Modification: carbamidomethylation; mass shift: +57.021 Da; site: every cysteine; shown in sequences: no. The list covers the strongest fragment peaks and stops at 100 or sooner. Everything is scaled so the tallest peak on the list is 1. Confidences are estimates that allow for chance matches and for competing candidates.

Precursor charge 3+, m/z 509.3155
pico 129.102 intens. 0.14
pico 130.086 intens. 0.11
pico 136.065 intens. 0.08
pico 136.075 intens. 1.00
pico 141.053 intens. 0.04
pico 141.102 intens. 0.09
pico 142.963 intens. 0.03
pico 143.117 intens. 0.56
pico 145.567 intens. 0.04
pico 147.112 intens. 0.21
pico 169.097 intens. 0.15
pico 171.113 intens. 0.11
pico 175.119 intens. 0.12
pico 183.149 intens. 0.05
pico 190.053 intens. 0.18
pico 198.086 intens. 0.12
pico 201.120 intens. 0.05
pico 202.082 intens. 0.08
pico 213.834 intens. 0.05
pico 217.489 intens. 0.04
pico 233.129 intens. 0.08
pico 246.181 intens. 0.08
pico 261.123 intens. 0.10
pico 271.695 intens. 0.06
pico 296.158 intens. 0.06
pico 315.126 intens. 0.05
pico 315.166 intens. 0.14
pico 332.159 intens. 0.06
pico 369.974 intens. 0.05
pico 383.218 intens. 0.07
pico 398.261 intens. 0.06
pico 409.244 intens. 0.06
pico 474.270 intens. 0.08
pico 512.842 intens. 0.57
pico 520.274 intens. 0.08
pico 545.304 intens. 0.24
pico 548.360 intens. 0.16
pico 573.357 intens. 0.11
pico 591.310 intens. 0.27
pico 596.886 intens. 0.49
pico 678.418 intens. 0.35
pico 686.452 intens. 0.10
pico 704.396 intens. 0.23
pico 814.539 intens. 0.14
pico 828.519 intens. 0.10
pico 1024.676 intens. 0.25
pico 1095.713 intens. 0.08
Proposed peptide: GLYPAPLKIIDVVK
Probability correct: 0.99
Formula: C74H124N16O18
Theoretical neutral mass: 1524.9280 Da
Mass error: -2.1 ppm
Explained intensity: 66%
Bonds covered: 8 of 13
Protein: Trifunctional enzyme subunit alpha, mitochondrial (HADHA, P40939)
Location: 296-309
Measured neutral mass: 1524.925 Da
Identified fragments: 129.102 (y1-H2O); 130.086 (y1-NH3); 136.075 (immonium Y); 141.102 (internal-PA-CO); 143.117 (a2); 147.112 (y1); 169.097 (internal-PA); 171.113 (b2); 233.129 (internal-YP-CO); 246.181 (y2); 261.123 (internal-YP); 332.159 (internal-YPA); 398.261 (y11^3); 512.842 (y9^2); 548.360 (y10^2); 573.357 (y5); 596.886 (y11^2); 678.418 (y12^2); 814.539 (y7); 1024.676 (y9); 1095.713 (y10)

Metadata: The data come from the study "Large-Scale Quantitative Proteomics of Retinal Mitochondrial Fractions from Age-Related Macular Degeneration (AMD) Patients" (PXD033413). Derived from Homo sapiens. Recorded for this sample: material: retinal pigment epithelium, organelle-enriched fraction; clinical group: no AMD (Minnesota Grading System stage 1). Proteins were cut into peptides with trypsin. Analysis was carried out on Orbitrap Fusion Lumos.